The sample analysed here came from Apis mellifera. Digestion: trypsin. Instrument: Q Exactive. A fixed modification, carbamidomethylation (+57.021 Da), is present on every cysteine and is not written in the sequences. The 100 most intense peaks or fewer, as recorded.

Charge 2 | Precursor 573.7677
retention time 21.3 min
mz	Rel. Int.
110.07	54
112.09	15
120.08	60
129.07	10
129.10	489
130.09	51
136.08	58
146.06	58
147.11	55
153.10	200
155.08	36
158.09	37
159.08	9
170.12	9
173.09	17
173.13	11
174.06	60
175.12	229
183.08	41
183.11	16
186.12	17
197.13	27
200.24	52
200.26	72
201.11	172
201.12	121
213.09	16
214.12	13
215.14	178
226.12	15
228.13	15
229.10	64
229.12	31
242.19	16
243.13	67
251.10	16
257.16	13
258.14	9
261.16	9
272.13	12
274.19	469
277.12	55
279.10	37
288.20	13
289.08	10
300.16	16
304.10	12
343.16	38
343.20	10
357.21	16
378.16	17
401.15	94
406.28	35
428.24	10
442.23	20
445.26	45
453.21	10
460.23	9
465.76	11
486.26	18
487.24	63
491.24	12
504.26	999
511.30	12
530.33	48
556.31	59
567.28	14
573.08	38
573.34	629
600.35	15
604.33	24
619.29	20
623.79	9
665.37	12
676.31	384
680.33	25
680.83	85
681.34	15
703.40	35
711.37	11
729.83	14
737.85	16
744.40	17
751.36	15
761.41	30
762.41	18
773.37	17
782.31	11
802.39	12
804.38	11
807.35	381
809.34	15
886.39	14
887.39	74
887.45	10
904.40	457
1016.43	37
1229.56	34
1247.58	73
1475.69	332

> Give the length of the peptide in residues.
A total of 10 residues.

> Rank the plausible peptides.
LEPMGDPTMR
Est. probability: 99%
Other contenders: nothing close

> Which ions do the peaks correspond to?
y1 +R: 175.12
y4 +PTM: 504.26
y5 +D: 619.29
y6 +G: 676.31
y7 +M: 807.35
y8 +P: 904.40
b2 +LE: 243.13
y1-NH3: 158.09
y4-NH3: 487.24
y8-H2O: 886.39
a2: 215.14
internal DP: 213.09
internal MGD: 304.10
internal PMGD: 401.15
imm. R-NH3: 112.09